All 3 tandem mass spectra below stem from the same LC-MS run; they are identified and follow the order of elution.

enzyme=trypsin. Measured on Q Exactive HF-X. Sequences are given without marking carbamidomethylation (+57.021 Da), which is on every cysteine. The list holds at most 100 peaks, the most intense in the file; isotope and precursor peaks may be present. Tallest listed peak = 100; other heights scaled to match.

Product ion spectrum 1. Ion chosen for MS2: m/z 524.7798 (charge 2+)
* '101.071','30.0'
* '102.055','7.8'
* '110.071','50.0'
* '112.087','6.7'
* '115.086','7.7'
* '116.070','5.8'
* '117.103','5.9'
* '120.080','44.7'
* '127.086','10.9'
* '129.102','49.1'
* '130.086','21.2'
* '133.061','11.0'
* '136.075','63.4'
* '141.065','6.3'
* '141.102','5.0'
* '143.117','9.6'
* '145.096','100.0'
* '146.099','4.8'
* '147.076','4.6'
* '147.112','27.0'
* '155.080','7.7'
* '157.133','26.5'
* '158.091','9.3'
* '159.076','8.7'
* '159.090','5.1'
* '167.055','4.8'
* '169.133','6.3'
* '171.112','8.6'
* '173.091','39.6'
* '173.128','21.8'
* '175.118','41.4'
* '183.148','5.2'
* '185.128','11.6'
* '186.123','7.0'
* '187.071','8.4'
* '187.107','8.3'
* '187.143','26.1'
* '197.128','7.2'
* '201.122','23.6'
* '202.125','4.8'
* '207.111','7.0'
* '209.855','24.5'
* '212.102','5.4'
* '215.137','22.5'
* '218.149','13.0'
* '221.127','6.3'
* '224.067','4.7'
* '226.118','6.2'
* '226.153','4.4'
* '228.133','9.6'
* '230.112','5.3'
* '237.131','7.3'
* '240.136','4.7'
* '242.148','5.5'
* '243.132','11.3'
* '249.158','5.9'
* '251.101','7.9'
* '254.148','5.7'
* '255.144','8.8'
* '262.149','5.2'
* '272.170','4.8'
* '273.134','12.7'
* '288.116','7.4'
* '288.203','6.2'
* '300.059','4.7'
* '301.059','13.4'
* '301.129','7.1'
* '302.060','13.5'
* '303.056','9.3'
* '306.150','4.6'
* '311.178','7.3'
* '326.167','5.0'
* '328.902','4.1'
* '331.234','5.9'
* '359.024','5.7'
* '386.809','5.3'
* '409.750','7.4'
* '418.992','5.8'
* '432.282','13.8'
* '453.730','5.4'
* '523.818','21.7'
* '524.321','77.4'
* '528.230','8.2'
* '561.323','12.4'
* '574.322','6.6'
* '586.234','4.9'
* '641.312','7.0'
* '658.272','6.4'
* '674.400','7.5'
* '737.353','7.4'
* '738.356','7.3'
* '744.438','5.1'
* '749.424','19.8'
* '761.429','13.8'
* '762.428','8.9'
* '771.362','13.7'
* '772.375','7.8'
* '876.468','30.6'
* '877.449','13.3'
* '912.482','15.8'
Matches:
#1 TADSLETLAK [99%]
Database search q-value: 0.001
Fragment ions: y1 = 147.112; y2 = 218.149; y3 = 331.234; y4 = 432.282; y5 = 561.323; y6 = 674.400; y7 = 761.429; y8 = 876.468; b2 = 173.091; b3 = 288.116; y1-H2O = 129.102; y1-NH3 = 130.086; y2-NH3 = 201.122; b2-H2O = 155.080; a2 = 145.096; imm E = 102.055; a2 13C = 146.099; y2-NH3 13C = 202.125; y7 13C = 762.428

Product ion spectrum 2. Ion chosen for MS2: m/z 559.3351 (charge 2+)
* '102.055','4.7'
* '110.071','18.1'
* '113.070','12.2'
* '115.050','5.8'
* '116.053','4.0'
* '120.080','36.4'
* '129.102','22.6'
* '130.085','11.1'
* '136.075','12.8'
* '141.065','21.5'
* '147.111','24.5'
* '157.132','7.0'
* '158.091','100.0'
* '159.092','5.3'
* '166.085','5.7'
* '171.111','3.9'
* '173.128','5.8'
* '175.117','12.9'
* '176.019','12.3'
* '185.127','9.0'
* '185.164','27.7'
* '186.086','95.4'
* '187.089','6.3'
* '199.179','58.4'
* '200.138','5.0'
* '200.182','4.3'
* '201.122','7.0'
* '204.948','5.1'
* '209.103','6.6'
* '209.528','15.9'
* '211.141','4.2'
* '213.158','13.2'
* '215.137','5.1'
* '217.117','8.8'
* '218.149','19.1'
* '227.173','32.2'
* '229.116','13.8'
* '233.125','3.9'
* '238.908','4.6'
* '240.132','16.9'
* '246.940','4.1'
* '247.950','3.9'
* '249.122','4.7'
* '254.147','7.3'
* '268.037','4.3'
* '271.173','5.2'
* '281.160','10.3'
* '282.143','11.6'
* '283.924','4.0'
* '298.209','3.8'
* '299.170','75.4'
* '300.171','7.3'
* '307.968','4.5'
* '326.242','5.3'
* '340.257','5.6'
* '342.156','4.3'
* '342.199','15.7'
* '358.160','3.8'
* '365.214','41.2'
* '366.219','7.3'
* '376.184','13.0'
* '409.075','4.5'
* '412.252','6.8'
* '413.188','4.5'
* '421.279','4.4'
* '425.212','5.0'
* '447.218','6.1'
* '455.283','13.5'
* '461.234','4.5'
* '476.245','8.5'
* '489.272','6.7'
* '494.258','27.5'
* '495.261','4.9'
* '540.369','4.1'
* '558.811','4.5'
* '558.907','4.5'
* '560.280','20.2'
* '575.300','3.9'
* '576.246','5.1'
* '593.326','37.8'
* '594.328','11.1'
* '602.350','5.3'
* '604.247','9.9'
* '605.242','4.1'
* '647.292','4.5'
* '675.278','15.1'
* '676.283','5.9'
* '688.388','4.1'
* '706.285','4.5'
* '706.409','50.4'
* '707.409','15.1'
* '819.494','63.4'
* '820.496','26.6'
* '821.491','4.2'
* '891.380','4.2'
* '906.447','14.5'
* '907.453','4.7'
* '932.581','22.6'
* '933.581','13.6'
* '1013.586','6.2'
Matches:
#1 NAILIVEFAK [99%]
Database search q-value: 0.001
Fragment ions: y1 = 147.111; y2 = 218.149; y3 = 365.214; y4 = 494.258; y5 = 593.326; y6 = 706.409; y7 = 819.494; y8 = 932.581; b2 = 186.086; b3 = 299.170; b4 = 412.252; y1-H2O = 129.102; y1-NH3 = 130.085; y2-H2O = 200.138; y2-NH3 = 201.122; y4-H2O = 476.245; b3-H2O = 281.160; b3-NH3 = 282.143; a2 = 158.091; a3 = 271.173; internal AI-CO = 157.132; internal AI = 185.127; internal IV-CO = 185.164; internal IL-CO = 199.179; internal IV = 213.158; internal IL = 227.173; internal VE = 229.116; internal AIL = 298.209; internal LIV = 326.242; internal ILI = 340.257; internal IVE = 342.199; internal VEF = 376.184; internal VEFA = 447.218; internal LIVE = 455.283; imm E = 102.055; imm F = 120.080; b2 13C = 187.089; internal IL-CO 13C = 200.182; b3 13C = 300.171; y3 13C = 366.219; y4 13C = 495.261; y5 13C = 594.328; y6 13C = 707.409; y7 13C = 820.496; y8 13C = 933.581

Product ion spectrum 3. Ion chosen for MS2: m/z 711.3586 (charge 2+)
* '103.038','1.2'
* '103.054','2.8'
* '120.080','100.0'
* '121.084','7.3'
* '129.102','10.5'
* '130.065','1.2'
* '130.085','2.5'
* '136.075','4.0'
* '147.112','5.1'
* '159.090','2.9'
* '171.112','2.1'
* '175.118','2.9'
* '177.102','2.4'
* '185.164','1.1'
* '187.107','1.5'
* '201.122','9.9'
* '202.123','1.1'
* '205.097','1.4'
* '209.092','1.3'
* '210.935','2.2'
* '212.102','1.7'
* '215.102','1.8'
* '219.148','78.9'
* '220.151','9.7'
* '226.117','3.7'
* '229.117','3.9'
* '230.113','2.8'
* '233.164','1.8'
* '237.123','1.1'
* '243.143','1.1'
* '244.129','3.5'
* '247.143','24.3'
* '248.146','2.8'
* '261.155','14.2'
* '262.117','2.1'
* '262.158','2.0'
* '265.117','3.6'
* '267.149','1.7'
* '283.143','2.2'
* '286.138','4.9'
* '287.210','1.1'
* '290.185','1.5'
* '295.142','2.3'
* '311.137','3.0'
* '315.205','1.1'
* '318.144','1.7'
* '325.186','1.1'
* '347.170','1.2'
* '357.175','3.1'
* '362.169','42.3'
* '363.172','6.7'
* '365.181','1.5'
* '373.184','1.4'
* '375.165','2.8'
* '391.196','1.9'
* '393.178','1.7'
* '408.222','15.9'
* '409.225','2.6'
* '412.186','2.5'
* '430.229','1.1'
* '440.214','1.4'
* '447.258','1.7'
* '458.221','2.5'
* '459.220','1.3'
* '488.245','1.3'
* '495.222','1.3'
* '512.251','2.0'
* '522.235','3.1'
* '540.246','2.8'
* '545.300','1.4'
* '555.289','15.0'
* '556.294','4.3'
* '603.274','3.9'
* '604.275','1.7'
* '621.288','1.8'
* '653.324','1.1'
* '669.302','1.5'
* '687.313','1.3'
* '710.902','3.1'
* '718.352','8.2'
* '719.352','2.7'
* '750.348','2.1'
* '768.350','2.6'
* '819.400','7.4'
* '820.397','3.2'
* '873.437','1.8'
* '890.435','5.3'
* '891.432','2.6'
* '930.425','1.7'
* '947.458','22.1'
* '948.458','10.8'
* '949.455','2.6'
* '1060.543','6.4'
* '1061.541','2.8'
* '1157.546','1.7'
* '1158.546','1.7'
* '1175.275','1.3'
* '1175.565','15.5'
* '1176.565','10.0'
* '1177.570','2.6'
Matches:
#1 FVDLGATYFFNK [99%]
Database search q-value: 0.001
Fragment ions: y1 = 147.112; y2 = 261.155; y3 = 408.222; y4 = 555.289; y5 = 718.352; y6 = 819.400; y7 = 890.435; y8 = 947.458; y9 = 1060.543; y10 = 1175.565; b2 = 247.143; b3 = 362.169; y1-H2O = 129.102; y1-NH3 = 130.085; y2-H2O = 243.143; y2-NH3 = 244.129; y3-NH3 = 391.196; y8-NH3 = 930.425; a2 = 219.148; internal LG = 171.112; internal VD-CO = 187.107; internal DL-CO = 201.122; internal GAT-H2O = 212.102; internal VD = 215.102; internal DL = 229.117; internal GAT = 230.113; internal TY-CO = 237.123; internal FN = 262.117; internal TY = 265.117; internal FF-CO = 267.149; internal YF-CO = 283.143; internal DLG = 286.138; internal FF = 295.142; internal YF = 311.137; internal DLGA = 357.175; internal GATY = 393.178; internal TYF = 412.186; imm F = 120.080; imm Y = 136.075; imm F 13C = 121.084; internal DL-CO 13C = 202.123; a2 13C = 220.151; b2 13C = 248.146; y2 13C = 262.158; b3 13C = 363.172; y3 13C = 409.225; y4 13C = 556.294; y5 13C = 719.352; y6 13C = 820.397; y7 13C = 891.432; y8 13C = 948.458; y8 13C2 = 949.455; y9 13C = 1061.541; y10 13C = 1176.565; y10 13C2 = 1177.570